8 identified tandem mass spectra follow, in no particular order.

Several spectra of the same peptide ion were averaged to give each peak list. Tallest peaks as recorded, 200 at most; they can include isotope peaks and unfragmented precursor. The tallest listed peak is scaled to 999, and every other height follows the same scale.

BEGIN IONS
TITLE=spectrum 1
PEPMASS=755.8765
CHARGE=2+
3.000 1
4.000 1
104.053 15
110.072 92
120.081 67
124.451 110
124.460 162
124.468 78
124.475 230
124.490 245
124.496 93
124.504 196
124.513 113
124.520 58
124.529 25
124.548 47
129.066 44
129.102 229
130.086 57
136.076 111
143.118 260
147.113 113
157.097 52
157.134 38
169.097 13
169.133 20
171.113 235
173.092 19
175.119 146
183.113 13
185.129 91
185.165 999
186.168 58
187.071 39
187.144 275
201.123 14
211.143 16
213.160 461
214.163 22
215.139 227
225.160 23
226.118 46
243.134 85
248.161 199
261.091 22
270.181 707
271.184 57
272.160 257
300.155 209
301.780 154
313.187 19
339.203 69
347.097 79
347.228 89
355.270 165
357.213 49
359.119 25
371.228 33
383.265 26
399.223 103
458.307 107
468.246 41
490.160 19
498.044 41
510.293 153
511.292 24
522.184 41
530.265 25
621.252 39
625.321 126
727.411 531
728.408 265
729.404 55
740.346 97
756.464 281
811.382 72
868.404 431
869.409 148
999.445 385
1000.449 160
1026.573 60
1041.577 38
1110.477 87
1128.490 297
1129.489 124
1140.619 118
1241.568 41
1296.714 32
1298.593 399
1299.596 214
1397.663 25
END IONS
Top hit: IVGLEMGADDYVTK (confidence 99%)
Peak annotations: 185.17 -> a2, 270.18 -> b3, 213.16 -> b2, 868.40 -> y8, 1298.59 -> y12, 999.45 -> y9, 1128.49 -> y10, 143.12 -> int GL-CO, 171.11 -> int GL, 129.10 -> y1-H2O, 215.14 -> int LE-CO, 1299.60 -> y12 isotope, 300.16 -> int GLE, 248.16 -> y2, 355.27 -> a4, 1000.45 -> y9 isotope, 510.29 -> y4, 869.41 -> y8 isotope, 625.32 -> y5, 1129.49 -> y10 isotope, 147.11 -> y1, 136.08 -> immonium Y, 399.22 -> int VGLE, 740.35 -> y6, 347.23 -> y3, 1110.48 -> y10-H2O, 243.13 -> int LE, 811.38 -> y7, 186.17 -> a2 isotope, 130.09 -> y1-NH3, 271.18 -> b3 isotope, 157.10 -> int VG, 129.07 -> int GA, 1241.57 -> y11, 187.07 -> int AD, 383.27 -> b4, 1397.66 -> y13, 359.12 -> int GADD, 511.29 -> y4 isotope, 214.16 -> b2 isotope, 261.09 -> int EM, 104.05 -> immonium M, 201.12 -> int VT, 183.11 -> int VT-H2O

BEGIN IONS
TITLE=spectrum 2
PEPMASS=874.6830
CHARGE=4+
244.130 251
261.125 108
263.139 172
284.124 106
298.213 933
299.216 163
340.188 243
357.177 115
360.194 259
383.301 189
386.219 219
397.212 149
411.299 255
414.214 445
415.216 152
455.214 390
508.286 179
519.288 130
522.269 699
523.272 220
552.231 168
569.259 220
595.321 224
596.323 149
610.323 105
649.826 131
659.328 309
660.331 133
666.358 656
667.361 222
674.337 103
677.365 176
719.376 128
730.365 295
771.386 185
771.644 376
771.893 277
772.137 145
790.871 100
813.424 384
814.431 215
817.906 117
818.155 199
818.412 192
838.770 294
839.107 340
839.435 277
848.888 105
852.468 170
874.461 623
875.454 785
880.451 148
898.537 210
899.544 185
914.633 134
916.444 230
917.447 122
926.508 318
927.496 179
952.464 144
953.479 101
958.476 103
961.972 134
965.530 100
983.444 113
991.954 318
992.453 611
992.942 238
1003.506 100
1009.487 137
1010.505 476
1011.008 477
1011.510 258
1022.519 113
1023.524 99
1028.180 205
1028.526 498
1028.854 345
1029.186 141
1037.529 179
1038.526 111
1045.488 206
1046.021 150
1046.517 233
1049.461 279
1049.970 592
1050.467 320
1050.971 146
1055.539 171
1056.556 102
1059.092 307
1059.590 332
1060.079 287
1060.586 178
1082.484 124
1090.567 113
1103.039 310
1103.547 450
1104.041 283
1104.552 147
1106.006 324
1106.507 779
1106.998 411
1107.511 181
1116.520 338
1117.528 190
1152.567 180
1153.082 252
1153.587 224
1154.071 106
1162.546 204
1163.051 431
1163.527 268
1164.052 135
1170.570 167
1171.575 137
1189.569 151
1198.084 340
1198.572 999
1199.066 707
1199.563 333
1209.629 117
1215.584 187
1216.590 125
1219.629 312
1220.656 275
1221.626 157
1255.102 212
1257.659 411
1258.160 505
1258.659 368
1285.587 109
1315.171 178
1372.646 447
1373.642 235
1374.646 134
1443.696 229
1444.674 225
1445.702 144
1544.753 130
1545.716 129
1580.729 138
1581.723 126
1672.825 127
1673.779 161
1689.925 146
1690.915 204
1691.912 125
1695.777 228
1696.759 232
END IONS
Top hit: (ac)-IAEFESRILALIDGMVDHASDDELFASGYLR (confidence 99%)
Peak annotations: 298.21 -> int ILA, 1106.51 -> y20++ isotope, 666.36 -> y6, 992.45 -> y18++ isotope, 1049.97 -> y19++ isotope, 1372.65 -> y12, 1163.05 -> y21++ isotope, 1107.00 -> y20++ 2nd isotope, 813.42 -> y7, 1198.08 -> y22++, 1106.01 -> y20++, 1050.47 -> y19++ 2nd isotope, 926.51 -> y8, 991.95 -> y18++, 1049.46 -> y19++, 411.30 -> int ILAL, 992.94 -> y18++ 2nd isotope, 1373.64 -> y12 isotope, 1696.76 -> y15 isotope, 1443.70 -> y13, 1695.78 -> y15, 595.32 -> y5, 1153.59 -> y10-H2O isotope, 667.36 -> y6 isotope, 814.43 -> y7 isotope, 1162.55 -> y21++, 818.16 -> y29++++, 818.41 -> y29++++ isotope, 1107.51 -> y20++ 3rd isotope, 1152.57 -> y10-H2O, 508.29 -> y4, 1037.53 -> y9-H2O, 927.50 -> y8 isotope, 1055.54 -> y9, 1170.57 -> y10, 299.22 -> int ILA isotope, 1189.57 -> y22-NH3++, 596.32 -> y5 isotope, 1050.97 -> y19++ 3rd isotope, 1580.73 -> y14, 1171.58 -> y10 isotope, 1374.65 -> y12 2nd isotope, 519.29 -> y9-H2O++, 1581.72 -> y14 isotope, 1090.57 -> y29+++, 983.44 -> y18-NH3++, 1038.53 -> y9-H2O isotope, 1285.59 -> y11, 1154.07 -> y21-NH3++, 958.48 -> b17++, 1056.56 -> y9 isotope, 790.87 -> y14++

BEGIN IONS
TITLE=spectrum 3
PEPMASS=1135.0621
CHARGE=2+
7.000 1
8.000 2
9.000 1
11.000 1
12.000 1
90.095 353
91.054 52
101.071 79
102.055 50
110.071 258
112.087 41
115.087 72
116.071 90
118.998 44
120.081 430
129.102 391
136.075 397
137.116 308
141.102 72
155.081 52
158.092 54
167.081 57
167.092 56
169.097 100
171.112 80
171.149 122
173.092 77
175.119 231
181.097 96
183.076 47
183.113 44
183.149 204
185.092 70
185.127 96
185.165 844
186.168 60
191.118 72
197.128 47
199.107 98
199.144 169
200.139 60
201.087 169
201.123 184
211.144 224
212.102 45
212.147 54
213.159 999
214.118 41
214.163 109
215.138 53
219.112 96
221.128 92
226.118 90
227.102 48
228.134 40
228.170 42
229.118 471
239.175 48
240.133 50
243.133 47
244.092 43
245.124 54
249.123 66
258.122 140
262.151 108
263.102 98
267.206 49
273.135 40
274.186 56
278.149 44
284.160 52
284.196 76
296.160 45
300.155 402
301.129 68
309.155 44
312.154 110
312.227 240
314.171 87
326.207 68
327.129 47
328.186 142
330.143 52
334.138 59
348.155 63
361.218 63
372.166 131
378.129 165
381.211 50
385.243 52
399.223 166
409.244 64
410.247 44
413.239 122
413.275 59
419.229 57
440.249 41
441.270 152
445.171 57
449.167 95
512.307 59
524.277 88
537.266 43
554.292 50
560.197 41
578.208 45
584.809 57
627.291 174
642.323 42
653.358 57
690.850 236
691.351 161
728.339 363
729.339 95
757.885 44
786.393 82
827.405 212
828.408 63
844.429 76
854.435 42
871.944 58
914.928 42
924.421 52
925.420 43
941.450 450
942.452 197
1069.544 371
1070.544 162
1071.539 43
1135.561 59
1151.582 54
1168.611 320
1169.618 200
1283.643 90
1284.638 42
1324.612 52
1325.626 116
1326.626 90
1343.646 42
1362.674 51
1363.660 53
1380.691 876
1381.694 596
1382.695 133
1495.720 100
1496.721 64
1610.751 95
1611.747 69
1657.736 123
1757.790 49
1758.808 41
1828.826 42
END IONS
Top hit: IVVEAFDDPDVKNVTCYVSR (confidence 99%)
Peak annotations: 213.16 -> b2, 1380.69 -> y12, 185.17 -> a2, 1381.69 -> y12 isotope, 229.12 -> int VE, 941.45 -> y8, 120.08 -> immonium F, 300.16 -> int VEA, 136.08 -> immonium Y, 1069.54 -> y9, 728.34 -> y6, 1168.61 -> y10, 312.23 -> b3, 690.85 -> y12++, 175.12 -> y1, 827.41 -> y7, 1169.62 -> y10 isotope, 942.45 -> y8 isotope, 201.12 -> int VT, 627.29 -> y5, 201.09 -> int EA, 199.14 -> int VV, 399.22 -> int VVEA, 378.13 -> int FDD, 1070.54 -> y9 isotope, 691.35 -> y12++ isotope, 441.27 -> b4, 328.19 -> int VVE, 1382.70 -> y12 2nd isotope, 171.15 -> int VV-CO, 312.15 -> int PDV, 214.16 -> b2 isotope, 262.15 -> y2, 1495.72 -> y13, 263.10 -> int FD, 219.11 -> int AF, 729.34 -> y6 isotope, 1610.75 -> y14, 449.17 -> int AFDD, 1283.64 -> y11, 524.28 -> y4, 173.09 -> int EA-CO, 191.12 -> int AF-CO, 1611.75 -> y14 isotope, 1496.72 -> y13 isotope, 828.41 -> y7 isotope, 348.16 -> int EAF, 361.22 -> y3, 186.17 -> a2 isotope, 413.28 -> a4, 334.14 -> int AFD, 512.31 -> b5, 584.81 -> y10++, 653.36 -> int PDVKNV, 158.09 -> y1-NH3, 245.12 -> y2-NH3, 1151.58 -> y10-NH3, 1363.66 -> y12-NH3, 330.14 -> int EAF-H2O, 924.42 -> y8-NH3, 1362.67 -> y12-H2O, 554.29 -> int PDVKN, 102.06 -> immonium E, 183.08 -> int EA-H2O, 183.11 -> int VT-H2O, 925.42 -> y8-NH3 isotope, 1071.54 -> y9 2nd isotope, 1284.64 -> y11 isotope, 642.32 -> y11++, 914.93 -> y16++, 228.17 -> int VK, 440.25 -> int PDVK, 112.09 -> immonium R-NH3, 214.12 -> int NV

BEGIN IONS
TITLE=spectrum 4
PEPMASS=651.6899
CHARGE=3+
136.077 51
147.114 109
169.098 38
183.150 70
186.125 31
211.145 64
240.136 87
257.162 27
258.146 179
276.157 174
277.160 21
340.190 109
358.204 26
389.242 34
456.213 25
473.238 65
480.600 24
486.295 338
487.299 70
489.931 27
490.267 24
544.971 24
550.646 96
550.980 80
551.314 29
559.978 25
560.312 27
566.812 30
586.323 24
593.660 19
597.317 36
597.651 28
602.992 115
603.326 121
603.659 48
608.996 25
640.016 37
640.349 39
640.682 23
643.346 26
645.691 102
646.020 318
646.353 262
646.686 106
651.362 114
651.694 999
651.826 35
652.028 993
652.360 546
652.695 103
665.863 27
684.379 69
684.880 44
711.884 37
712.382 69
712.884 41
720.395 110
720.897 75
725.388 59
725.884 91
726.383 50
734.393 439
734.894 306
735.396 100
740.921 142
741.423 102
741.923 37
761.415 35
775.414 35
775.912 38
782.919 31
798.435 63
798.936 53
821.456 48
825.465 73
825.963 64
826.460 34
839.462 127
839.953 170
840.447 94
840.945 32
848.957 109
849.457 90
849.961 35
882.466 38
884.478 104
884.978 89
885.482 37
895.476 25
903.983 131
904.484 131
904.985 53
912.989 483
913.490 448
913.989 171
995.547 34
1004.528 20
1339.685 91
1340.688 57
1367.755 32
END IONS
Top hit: KGATDIGYGLRPTHPLEK (confidence 99%)
Peak annotations: 651.69 -> parent+++, 652.03 -> parent+++ isotope, 652.36 -> parent+++ 2nd isotope, 912.99 -> y17++, 913.49 -> y17++ isotope, 734.39 -> b14++, 486.30 -> y4, 646.02 -> parent-NH3+++, 734.89 -> b14++ isotope, 646.35 -> parent-NH3+++ isotope, 258.15 -> y2-H2O, 276.16 -> y2, 913.99 -> y17++ 2nd isotope, 839.95 -> y15-H2O++, 740.92 -> y13++, 904.48 -> b17++ isotope, 903.98 -> b17++, 839.46 -> b16++, 147.11 -> y1, 340.19 -> int PLE, 848.96 -> y15++, 646.69 -> parent-NH3+++ 2nd isotope, 884.48 -> y16++, 652.70 -> parent+++ 3rd isotope, 741.42 -> y13++ isotope, 645.69 -> parent-H2O+++, 735.40 -> b14++ 2nd isotope, 840.45 -> y15-H2O++ isotope, 725.88 -> b14-NH3++, 849.46 -> y15++ isotope, 884.98 -> y16++ isotope, 240.14 -> b3-NH3, 183.15 -> int PL-CO, 487.30 -> y4 isotope, 684.38 -> y12++, 473.24 -> b5, 211.15 -> int PL, 798.44 -> y14++, 725.39 -> b14-H2O++, 904.99 -> b17++ 2nd isotope, 798.94 -> y14++ isotope, 136.08 -> immonium Y, 726.38 -> b14-NH3++ isotope, 821.46 -> y7, 684.88 -> y12++ isotope, 169.10 -> b2-NH3, 885.48 -> y16++ 2nd isotope, 741.92 -> y13++ 2nd isotope, 849.96 -> y15++ 2nd isotope, 389.24 -> y3, 840.95 -> y15-H2O++ 2nd isotope, 1367.76 -> y12, 782.92 -> b15++, 186.13 -> b2, 566.81 -> b11++, 257.16 -> b3, 665.86 -> b13++, 643.35 -> b7, 456.21 -> b5-NH3, 895.48 -> b17-NH3++, 609.00 -> y17+++, 586.32 -> b6, 277.16 -> y2 isotope

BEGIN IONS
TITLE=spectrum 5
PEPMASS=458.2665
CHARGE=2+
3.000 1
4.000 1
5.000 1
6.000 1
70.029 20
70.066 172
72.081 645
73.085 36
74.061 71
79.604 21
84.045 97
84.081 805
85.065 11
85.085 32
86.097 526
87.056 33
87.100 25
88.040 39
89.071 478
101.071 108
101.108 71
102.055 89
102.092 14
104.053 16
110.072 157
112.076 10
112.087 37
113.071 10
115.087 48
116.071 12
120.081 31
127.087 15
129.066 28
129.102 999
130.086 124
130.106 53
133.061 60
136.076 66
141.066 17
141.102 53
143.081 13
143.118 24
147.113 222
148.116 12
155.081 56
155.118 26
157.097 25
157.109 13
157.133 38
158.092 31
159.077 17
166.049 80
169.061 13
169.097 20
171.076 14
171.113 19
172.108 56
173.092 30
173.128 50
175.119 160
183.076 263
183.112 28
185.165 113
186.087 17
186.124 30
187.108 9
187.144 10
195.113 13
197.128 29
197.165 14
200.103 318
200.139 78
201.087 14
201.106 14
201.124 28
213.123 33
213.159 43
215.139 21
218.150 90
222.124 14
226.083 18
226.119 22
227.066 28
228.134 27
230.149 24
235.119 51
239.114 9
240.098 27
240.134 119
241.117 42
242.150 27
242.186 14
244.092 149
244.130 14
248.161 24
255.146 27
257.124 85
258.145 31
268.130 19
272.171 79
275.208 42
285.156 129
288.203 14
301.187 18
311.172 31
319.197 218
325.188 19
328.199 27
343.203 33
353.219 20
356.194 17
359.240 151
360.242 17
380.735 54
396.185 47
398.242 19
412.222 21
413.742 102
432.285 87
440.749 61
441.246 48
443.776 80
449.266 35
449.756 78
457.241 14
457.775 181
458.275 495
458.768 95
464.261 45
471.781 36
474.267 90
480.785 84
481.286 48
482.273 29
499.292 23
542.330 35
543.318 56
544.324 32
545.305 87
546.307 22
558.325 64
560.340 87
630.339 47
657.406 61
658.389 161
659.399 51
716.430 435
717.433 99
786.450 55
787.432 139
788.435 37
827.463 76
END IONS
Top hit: KELAN(deam)AIR (confidence 98%)
Peak annotations: 84.08 -> immonium K-NH3, 86.10 -> immonium L/I, 658.39 -> y6, 175.12 -> y1, 359.24 -> y3, 787.43 -> y7, 240.13 -> b2-H2O, 84.05 -> immonium E-H2O, 474.27 -> y4, 102.06 -> immonium E, 545.31 -> y5, 449.76 -> parent-NH3++, 101.11 -> a1, 241.12 -> b2-NH3, 112.09 -> immonium R-NH3, 788.44 -> y7 isotope, 449.27 -> parent-H2O++, 213.12 -> b4-NH3++, 85.09 -> immonium K-NH3 isotope, 258.15 -> b2, 158.09 -> y1-NH3, 87.10 -> immonium L/I isotope, 230.15 -> a2, 546.31 -> y5 isotope, 353.22 -> b3-H2O, 360.24 -> y3 isotope, 288.20 -> y2, 157.11 -> y1-H2O
Further peaks fit a co-eluting peptide: AQGVQLTAK (2+), giving 147.11 -> y1, 200.10 -> b2, 218.15 -> y2, 257.12 -> b3, 319.20 -> y3, 356.19 -> b4, 432.29 -> y4, 560.34 -> y5, 659.40 -> y6, 716.43 -> y7

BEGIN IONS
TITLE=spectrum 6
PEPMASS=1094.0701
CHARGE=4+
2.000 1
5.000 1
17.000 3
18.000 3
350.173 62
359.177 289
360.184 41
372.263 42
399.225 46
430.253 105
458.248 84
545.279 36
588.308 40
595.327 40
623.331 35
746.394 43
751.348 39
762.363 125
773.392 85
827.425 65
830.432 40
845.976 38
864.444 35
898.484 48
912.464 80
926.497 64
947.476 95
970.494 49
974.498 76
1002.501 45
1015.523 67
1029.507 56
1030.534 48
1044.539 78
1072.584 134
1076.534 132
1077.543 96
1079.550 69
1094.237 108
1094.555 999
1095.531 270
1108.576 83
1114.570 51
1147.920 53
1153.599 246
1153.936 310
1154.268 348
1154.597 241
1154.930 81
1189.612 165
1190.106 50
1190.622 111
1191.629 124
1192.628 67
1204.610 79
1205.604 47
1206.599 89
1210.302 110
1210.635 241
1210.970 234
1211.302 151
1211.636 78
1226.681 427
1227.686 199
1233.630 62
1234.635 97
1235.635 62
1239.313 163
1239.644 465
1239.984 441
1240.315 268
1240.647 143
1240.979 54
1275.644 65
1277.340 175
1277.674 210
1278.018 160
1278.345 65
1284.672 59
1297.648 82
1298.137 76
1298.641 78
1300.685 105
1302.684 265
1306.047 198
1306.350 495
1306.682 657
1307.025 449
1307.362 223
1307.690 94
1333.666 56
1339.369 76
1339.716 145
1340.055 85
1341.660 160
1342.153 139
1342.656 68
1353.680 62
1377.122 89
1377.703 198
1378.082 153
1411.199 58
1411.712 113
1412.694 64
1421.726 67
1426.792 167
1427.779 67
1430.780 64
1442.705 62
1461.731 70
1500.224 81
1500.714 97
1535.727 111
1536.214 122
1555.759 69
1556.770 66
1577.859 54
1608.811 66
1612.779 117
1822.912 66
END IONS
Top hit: IMNVSLSGIPLGEWRDLTDDELIDLFKLIENSSSEAKPK (confidence 90%)
Peak annotations: 1239.64 -> y33+++ isotope, 1239.98 -> y33+++ 2nd isotope, 1154.27 -> y30+++ 2nd isotope, 1153.94 -> y30+++ isotope, 359.18 -> b3, 1240.32 -> y33+++ 3rd isotope, 1302.68 -> y12, 1153.60 -> y30+++, 1154.60 -> y30+++ 3rd isotope, 1210.64 -> y32+++ isotope, 1210.97 -> y32+++ 2nd isotope, 1306.05 -> y35+++, 1189.61 -> y11, 1239.31 -> y33+++, 1211.30 -> y32+++ 3rd isotope, 1072.58 -> y19-NH3++, 1076.53 -> y10, 1191.63 -> y11 2nd isotope, 1190.62 -> y11 isotope, 1210.30 -> y32+++, 430.25 -> a4, 1077.54 -> y10 isotope, 947.48 -> y9, 458.25 -> b4, 1192.63 -> y11 3rd isotope, 827.43 -> b15++, 1275.64 -> b23-H2O++, 1430.78 -> y13, 1284.67 -> b23++, 1333.67 -> b24-NH3++, 1577.86 -> y14, 898.48 -> b9-NH3, 746.39 -> y7, 372.26 -> y3, 360.18 -> b3 isotope, 595.33 -> y11++, 845.98 -> y15++, 545.28 -> b5

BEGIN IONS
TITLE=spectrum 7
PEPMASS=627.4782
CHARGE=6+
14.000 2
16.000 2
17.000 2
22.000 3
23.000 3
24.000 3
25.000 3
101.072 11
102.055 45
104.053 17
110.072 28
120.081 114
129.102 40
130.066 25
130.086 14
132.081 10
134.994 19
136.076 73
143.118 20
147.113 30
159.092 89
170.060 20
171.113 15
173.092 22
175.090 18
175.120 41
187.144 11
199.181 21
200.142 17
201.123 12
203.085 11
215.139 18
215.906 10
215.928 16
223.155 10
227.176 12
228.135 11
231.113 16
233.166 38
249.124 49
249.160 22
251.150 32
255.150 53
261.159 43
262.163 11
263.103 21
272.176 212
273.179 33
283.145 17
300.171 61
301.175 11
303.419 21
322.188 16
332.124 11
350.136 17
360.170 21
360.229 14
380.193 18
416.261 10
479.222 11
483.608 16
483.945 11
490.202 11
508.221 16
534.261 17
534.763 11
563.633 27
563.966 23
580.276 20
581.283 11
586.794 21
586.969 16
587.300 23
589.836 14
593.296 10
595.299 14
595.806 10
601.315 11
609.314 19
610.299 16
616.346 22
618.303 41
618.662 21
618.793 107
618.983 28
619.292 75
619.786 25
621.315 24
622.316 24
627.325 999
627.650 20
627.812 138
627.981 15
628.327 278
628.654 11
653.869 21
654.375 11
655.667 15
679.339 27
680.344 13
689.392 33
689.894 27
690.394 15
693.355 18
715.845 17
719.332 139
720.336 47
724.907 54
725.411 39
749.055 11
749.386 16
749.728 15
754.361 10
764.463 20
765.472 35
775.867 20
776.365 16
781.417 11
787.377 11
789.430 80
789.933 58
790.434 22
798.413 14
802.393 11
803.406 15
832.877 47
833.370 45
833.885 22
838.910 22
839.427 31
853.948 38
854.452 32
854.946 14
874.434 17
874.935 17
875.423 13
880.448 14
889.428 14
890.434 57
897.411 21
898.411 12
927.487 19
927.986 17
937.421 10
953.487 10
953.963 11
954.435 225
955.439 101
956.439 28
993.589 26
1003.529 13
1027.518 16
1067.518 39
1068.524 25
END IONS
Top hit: IHELEGLM(ox)M(ox)QHAQNLEFEEAAQIRDQLHQLR (confidence 99%)
Peak annotations: 120.08 -> immonium F, 789.43 -> y13++, 789.93 -> y13++ isotope, 724.91 -> y12++, 832.88 -> b14++, 833.37 -> b14++ isotope, 102.06 -> immonium E, 175.12 -> y1, 725.41 -> y12++ isotope, 853.95 -> y14++, 689.39 -> y11++, 854.45 -> y14++ isotope, 251.15 -> b2, 110.07 -> immonium H, 679.34 -> b6, 689.89 -> y11++ isotope, 622.32 -> b5, 790.43 -> y13++ 2nd isotope, 833.89 -> b14++ 2nd isotope, 618.66 -> y15+++, 653.87 -> y10++, 775.87 -> b13++, 927.49 -> y15++, 380.19 -> b3, 104.05 -> immonium M, 927.99 -> y15++ isotope, 776.37 -> b13++ isotope, 483.61 -> y12+++, 690.39 -> y11++ 2nd isotope, 889.43 -> b15++, 589.84 -> y9++, 854.95 -> y14++ 2nd isotope, 680.34 -> b6 isotope, 953.96 -> b16++, 483.95 -> y12+++ isotope, 101.07 -> immonium Q, 654.38 -> y10++ isotope, 416.26 -> y3, 223.16 -> a2, 593.30 -> b15+++

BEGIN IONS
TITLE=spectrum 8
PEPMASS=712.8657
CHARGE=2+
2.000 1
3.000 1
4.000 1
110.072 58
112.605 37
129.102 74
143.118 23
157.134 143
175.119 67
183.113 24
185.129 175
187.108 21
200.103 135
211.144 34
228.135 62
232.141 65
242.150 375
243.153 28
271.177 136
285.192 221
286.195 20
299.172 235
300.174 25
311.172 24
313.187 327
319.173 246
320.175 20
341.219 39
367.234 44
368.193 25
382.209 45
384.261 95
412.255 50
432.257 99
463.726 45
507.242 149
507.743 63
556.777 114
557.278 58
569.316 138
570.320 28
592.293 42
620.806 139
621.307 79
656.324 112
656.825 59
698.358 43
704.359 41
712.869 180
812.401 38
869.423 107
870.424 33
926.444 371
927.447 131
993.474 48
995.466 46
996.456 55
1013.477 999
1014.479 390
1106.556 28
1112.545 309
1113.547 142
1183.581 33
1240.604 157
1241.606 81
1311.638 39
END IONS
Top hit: IAGAVSGGNEHISGR (confidence 99%)
Peak annotations: 1013.48 -> y10, 1014.48 -> y10 isotope, 242.15 -> b3, 926.44 -> y9, 313.19 -> b4, 1112.55 -> y11, 319.17 -> y3, 299.17 -> int AGAV, 285.19 -> a4, 712.87 -> parent++, 185.13 -> b2, 1240.60 -> y13, 507.24 -> y10++, 157.13 -> a2, 1113.55 -> y11 isotope, 620.81 -> y13++, 569.32 -> y5, 200.10 -> int AGA, 927.45 -> y9 isotope, 556.78 -> y11++, 656.32 -> y14++, 869.42 -> y8, 432.26 -> y4, 384.26 -> a5, 1241.61 -> y13 isotope, 621.31 -> y13++ isotope, 175.12 -> y1, 232.14 -> y2, 507.74 -> y10++ isotope, 228.14 -> int GAV, 656.83 -> y14++ isotope, 110.07 -> immonium H, 557.28 -> y11++ isotope, 996.46 -> y10-NH3, 412.26 -> b5, 993.47 -> b11, 995.47 -> y10-H2O, 463.73 -> y9++, 698.36 -> y6, 592.29 -> y12++, 704.36 -> parent-NH3++, 1311.64 -> y14, 812.40 -> y7, 1183.58 -> y12, 870.42 -> y8 isotope, 243.15 -> b3 isotope, 1106.56 -> b12, 570.32 -> y5 isotope, 300.17 -> int AGAV isotope, 187.11 -> int VS, 320.18 -> y3 isotope, 286.20 -> a4 isotope

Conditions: The sample material stems from Escherichia coli. Which fragmentation method? HCD.